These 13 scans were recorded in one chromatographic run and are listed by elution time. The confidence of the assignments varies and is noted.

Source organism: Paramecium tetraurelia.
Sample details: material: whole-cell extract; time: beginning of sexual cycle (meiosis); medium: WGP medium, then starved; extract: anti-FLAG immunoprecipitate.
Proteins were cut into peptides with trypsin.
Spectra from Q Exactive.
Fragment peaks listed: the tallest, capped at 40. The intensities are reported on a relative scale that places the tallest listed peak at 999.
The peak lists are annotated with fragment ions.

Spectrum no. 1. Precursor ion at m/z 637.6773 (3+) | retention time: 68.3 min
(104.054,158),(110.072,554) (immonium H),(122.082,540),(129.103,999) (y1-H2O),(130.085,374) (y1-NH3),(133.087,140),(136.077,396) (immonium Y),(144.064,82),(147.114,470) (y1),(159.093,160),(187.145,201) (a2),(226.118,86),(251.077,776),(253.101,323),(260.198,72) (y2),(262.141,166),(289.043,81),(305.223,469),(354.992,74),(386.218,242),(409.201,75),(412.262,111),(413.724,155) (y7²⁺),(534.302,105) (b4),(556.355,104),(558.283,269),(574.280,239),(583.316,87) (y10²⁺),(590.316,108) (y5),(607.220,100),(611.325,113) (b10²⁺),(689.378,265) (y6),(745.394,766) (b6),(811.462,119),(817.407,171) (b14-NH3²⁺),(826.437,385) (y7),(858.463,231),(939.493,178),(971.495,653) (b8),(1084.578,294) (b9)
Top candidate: TIRYPNPEIHVNDTLK at M+1
Confidence: 0.99
Other candidates: none found
Calculated mass: 1909.0058 Da
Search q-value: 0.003
Residues the ladder does not order: T1-Y4, P5-N6, P7-E8, N12-T14

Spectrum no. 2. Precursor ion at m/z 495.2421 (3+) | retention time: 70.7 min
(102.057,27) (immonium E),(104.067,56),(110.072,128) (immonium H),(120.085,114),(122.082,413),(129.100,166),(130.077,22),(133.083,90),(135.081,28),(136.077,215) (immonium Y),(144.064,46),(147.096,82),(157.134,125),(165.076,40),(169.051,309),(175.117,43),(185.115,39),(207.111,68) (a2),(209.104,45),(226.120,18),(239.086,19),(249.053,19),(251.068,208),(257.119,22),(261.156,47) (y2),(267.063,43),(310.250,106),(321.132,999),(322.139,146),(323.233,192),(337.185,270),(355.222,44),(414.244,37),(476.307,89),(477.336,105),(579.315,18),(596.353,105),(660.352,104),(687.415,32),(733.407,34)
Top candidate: AYAHFDQEFLNK at M+1
Confidence: 0.35
Other candidates: none found

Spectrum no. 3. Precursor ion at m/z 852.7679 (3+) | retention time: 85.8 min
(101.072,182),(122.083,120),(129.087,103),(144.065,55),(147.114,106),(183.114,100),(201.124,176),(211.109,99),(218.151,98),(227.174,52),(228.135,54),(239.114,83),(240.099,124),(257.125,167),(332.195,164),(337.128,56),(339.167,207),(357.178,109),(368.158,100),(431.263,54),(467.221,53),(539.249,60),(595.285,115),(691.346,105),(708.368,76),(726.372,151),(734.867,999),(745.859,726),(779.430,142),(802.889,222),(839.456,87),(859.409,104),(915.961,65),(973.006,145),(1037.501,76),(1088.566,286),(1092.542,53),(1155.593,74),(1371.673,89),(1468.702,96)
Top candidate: no confident match

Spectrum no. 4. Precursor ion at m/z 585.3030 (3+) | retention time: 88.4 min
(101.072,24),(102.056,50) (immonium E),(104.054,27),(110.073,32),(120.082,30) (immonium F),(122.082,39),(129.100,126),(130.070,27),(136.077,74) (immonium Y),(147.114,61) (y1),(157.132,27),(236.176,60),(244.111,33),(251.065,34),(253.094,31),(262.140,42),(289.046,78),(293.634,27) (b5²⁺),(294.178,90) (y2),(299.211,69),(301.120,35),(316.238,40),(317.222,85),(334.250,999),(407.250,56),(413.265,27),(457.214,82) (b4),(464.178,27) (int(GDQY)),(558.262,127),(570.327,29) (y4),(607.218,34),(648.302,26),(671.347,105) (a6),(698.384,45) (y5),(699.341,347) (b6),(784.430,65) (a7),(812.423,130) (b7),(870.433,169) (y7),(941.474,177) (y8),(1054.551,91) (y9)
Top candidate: RGENEILAGDQYLFK at M+1
Confidence: 0.99
Other candidates: none found
Calculated mass: 1751.8842 Da
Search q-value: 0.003
Residues the ladder does not order: R1-N4, G9-D10, Y12-L13

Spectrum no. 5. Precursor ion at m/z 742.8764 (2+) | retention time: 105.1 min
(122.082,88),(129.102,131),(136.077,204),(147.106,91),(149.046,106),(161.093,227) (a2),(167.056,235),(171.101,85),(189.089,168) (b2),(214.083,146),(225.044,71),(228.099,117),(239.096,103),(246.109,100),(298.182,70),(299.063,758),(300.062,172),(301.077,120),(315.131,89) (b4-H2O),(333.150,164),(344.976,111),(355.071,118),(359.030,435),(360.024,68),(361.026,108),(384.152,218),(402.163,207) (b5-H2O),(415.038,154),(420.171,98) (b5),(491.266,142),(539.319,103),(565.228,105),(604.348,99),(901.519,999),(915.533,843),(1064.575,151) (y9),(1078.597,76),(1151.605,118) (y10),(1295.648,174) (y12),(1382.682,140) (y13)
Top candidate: TSSGSRHRPASGQR at M+1
Confidence: 0.50
Other candidates: none found

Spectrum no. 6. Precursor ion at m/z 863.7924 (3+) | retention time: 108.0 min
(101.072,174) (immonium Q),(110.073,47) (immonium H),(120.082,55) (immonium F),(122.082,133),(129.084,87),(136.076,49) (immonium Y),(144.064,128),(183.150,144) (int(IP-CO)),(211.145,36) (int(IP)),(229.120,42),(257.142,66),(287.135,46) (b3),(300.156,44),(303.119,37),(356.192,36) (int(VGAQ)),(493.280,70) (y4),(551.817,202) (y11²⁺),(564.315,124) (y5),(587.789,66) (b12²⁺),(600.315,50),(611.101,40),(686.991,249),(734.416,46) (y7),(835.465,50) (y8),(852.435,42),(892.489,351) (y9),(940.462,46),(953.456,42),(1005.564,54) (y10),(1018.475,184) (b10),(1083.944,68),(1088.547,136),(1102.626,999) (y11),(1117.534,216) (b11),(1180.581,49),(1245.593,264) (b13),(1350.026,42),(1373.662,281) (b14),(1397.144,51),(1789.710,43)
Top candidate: ATNFYGGHGIVGAQIPLGTGLAFAQK at M+1
Confidence: 0.99
Other candidates: none found
Calculated mass: 2587.3547 Da
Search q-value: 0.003
Residues the ladder does not order: A1-N3, F4-I10, G20-L21, F23-K26

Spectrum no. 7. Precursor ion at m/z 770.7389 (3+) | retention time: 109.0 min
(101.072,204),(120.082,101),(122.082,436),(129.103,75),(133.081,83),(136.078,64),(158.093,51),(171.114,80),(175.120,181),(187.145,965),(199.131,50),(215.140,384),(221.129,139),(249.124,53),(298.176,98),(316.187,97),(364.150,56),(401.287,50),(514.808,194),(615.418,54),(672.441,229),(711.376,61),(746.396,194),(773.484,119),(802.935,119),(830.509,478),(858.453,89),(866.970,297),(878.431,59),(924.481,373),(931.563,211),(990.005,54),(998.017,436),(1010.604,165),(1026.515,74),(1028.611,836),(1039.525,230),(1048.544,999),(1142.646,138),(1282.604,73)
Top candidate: unknown

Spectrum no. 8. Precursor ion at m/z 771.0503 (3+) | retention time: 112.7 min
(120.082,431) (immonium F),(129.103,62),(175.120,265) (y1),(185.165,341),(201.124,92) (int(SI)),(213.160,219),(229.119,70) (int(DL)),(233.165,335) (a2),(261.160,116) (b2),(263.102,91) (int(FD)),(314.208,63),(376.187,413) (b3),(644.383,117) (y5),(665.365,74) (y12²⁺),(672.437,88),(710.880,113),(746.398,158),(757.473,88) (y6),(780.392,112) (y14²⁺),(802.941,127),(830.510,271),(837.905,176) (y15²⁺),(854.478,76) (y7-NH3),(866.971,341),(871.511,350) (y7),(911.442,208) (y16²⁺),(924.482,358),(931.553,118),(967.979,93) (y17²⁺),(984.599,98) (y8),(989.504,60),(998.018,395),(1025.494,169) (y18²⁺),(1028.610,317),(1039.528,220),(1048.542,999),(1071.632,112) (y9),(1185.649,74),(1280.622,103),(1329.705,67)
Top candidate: IFDLFDDDGSNSINLNNLKR at M+1
Confidence: 0.99
Other candidates: none found
Calculated mass: 2309.1288 Da
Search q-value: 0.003
Residues the ladder does not order: I1-F2, G9-N11, N16-K19

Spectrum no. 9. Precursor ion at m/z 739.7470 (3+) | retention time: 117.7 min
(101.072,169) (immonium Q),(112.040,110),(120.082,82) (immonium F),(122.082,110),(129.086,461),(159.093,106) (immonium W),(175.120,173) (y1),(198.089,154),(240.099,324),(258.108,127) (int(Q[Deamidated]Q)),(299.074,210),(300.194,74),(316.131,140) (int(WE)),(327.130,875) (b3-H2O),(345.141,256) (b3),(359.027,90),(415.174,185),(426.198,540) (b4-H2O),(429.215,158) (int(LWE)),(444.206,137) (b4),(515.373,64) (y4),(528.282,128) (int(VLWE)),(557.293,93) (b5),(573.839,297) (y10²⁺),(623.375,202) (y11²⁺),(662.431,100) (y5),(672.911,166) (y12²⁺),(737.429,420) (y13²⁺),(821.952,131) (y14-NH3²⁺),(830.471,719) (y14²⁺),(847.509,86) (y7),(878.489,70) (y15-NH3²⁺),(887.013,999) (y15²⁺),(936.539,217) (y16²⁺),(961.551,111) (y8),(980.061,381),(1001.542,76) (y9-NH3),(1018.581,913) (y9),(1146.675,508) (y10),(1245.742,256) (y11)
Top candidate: SQ[Deamidated]QVLWEVVKGNNAFLVKR at M+1
Confidence: 0.60
Other candidates: SQQ[Deamidated]VLWEVVKGNNAFLVKR at M+1 [0.30]

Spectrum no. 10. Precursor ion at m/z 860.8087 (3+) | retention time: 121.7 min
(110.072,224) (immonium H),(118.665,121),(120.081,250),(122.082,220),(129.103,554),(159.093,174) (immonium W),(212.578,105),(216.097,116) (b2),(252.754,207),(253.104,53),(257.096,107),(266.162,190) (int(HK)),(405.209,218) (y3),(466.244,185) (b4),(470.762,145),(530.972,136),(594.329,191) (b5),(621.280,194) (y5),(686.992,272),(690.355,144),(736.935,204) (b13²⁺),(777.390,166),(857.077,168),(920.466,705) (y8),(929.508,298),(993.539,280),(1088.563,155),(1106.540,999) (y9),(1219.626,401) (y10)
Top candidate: NTLHKPVVNIDKLWSLVTDETR at M+2
Confidence: 0.90
Other candidates: none found
Calculated mass: 2577.3915 Da
Residues the ladder does not order: N1-T2, L3-H4, P6-K12, S15-V17, T18-D19, E20-R22

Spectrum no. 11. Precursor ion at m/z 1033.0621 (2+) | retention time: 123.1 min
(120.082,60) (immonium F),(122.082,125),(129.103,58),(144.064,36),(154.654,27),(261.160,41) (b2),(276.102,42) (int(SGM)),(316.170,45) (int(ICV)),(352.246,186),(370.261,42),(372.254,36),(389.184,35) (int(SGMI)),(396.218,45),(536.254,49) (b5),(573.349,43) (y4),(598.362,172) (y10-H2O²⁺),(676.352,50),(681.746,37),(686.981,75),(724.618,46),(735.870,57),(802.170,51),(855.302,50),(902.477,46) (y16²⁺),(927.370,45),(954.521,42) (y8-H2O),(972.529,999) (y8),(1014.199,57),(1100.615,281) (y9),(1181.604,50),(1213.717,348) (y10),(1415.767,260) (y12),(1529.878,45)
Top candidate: LFSGMICVLKPSQSWVIR at M+1
Confidence: 0.90
Other candidates: none found
Calculated mass: 2063.1060 Da
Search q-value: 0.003
Residues the ladder does not order: L1-F2, S3-M5, C7-V8, P11-S14, W15-R18

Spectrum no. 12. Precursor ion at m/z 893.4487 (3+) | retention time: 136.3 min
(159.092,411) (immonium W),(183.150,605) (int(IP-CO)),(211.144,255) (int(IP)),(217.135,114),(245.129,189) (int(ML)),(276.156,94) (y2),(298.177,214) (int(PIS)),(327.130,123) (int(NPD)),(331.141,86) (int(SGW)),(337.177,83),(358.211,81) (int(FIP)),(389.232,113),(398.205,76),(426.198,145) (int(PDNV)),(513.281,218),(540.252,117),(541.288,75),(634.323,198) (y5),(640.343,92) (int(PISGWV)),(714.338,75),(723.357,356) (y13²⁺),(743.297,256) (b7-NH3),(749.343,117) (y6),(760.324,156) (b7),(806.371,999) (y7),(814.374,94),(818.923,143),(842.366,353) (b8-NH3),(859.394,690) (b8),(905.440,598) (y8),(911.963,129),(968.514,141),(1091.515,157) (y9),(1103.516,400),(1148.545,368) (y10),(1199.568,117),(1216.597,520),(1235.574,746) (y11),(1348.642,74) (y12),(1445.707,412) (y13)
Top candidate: VGYNPDNVP[Oxidation]FIPISGWVGDNMLEK at M+1
Confidence: 0.60
Other candidates: none found

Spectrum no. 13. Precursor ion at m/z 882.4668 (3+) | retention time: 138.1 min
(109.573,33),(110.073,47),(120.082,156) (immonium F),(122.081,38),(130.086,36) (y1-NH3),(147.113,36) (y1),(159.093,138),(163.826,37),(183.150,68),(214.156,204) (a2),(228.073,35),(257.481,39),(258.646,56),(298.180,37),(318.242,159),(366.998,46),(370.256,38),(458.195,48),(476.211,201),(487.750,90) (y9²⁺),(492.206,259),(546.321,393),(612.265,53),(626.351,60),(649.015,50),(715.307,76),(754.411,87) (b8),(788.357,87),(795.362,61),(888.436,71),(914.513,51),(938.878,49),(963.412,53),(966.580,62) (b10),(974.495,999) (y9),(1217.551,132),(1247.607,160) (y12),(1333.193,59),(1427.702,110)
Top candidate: QIPAGSTVLVGGFGLCGIPECSINALK at M+1
Confidence: 0.60
Other candidates: none found